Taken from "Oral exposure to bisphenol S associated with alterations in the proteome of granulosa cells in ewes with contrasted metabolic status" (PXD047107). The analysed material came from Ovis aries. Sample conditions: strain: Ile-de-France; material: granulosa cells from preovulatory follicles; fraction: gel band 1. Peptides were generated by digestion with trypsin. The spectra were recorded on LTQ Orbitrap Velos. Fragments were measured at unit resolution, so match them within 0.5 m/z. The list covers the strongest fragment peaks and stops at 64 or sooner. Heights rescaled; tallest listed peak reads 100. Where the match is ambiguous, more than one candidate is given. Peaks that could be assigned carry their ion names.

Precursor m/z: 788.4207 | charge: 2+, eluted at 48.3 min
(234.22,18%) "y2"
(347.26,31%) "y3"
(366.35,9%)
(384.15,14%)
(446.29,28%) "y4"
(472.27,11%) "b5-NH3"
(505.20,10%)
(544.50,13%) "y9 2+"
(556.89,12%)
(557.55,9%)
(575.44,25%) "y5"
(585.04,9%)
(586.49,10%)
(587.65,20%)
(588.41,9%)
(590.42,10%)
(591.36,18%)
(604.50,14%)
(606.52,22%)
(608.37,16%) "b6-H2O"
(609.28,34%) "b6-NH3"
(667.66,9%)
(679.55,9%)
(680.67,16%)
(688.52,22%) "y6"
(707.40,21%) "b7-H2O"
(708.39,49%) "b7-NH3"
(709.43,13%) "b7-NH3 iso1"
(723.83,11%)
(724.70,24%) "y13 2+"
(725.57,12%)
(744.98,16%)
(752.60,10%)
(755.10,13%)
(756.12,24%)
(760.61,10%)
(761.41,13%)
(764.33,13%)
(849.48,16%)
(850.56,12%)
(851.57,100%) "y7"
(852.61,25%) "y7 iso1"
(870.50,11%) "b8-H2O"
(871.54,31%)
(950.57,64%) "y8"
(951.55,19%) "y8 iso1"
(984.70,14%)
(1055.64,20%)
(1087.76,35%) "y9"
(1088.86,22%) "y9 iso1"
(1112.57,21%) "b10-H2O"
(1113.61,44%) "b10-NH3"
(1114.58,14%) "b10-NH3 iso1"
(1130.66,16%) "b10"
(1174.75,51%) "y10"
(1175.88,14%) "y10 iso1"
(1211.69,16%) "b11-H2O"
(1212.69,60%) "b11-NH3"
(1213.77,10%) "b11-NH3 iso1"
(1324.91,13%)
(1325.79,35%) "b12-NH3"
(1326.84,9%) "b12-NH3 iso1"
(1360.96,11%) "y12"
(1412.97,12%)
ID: QSSVSHVYLEVISK (99%)
Mods: none
Molecular formula: C70H114N18O23
Error: -2.3 ppm
Matched intensity: 67%